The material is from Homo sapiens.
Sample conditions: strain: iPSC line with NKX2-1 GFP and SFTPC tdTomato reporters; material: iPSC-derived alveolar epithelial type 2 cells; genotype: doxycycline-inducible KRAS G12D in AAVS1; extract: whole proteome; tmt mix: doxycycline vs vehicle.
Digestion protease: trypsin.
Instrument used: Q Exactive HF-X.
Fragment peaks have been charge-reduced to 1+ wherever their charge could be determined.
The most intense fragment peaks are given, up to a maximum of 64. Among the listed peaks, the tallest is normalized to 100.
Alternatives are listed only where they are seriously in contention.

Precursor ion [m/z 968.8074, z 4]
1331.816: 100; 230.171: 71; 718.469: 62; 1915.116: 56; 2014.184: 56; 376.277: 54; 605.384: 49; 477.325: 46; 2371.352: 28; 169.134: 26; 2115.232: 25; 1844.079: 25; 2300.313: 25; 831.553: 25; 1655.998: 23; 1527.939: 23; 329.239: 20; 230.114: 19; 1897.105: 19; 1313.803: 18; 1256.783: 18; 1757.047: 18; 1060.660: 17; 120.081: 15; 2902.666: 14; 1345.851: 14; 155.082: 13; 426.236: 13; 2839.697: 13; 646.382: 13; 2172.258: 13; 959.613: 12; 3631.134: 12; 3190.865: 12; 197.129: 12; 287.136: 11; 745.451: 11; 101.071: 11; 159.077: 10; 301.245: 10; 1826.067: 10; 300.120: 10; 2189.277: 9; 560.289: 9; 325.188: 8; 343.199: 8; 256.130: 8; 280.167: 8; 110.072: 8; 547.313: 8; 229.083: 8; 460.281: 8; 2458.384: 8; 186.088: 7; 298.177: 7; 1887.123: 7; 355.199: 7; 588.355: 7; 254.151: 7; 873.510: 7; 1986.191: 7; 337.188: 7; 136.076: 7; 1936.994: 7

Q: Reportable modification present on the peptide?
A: Yep: a TMT 6/10/11-plex tag on the N-terminus, a TMT 6/10/11-plex tag on K8 and a TMT 6/10/11-plex tag on K31.

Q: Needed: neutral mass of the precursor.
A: A neutral mass of 3871.200 Da follows from (m/z − 1.00728) × 4.

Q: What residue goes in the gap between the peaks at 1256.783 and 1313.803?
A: gap=57.020; residue=glycine (G); residue mass=57.021

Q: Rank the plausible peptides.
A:
* [TMT6plex]-VMSVVQTK[TMT6plex]PVQTSAVTGQASTGPVTQIIQTK[TMT6plex], probability 99%

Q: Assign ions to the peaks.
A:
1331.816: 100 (b8); 230.171: 71 (tag ion); 718.469: 62 (y4); 1915.116: 56 (b14); 2014.184: 56 (b15); 376.277: 54 (y1); 605.384: 49 (y3); 477.325: 46 (y2); 2371.352: 28 (b19); 169.134: 26 (internal PV-28); 2115.232: 25 (b16); 1844.079: 25 (b13); 2300.313: 25 (b18); 831.553: 25 (y5); 1655.998: 23 (b11); 1527.939: 23 (b10); 329.239: 20 (b1); 230.114: 19 (internal QT); 1897.105: 19 (b14-18); 1313.803: 18 (y10); 1256.783: 18 (y9); 1757.047: 18 (b12); 1060.660: 17 (y7); 120.081: 15 (unassigned); 2902.666: 14 (unassigned); 1345.851: 14 (unassigned); 155.082: 13 (internal GP); 426.236: 13 (internal PVQT); 2839.697: 13 (unassigned); 646.382: 13 (b4); 2172.258: 13 (b17); 959.613: 12 (y6); 3631.134: 12 (unassigned); 3190.865: 12 (unassigned); 197.129: 12 (internal PV); 287.136: 11 (internal TGQ); 745.451: 11 (b5); 101.071: 11 (Q immonium); 159.077: 10 (internal SA); 301.245: 10 (a1); 1826.067: 10 (b13-18); 300.120: 10 (unassigned); 2189.277: 9 (unassigned); 560.289: 9 (unassigned); 325.188: 8 (internal PVQ); 343.199: 8 (internal TQI); 256.130: 8 (internal TGP); 280.167: 8 (internal PVT-18); 110.072: 8 (unassigned); 547.313: 8 (b3); 229.083: 8 (unassigned); 460.281: 8 (b2); 2458.384: 8 (b20); 186.088: 7 (internal GQ); 298.177: 7 (internal PVT); 1887.123: 7 (a14); 355.199: 7 (internal TGPV); 588.355: 7 (y3-17); 254.151: 7 (internal GPV); 873.510: 7 (b6); 1986.191: 7 (a15); 337.188: 7 (unassigned); 136.076: 7 (unassigned); 1936.994: 7 (unassigned)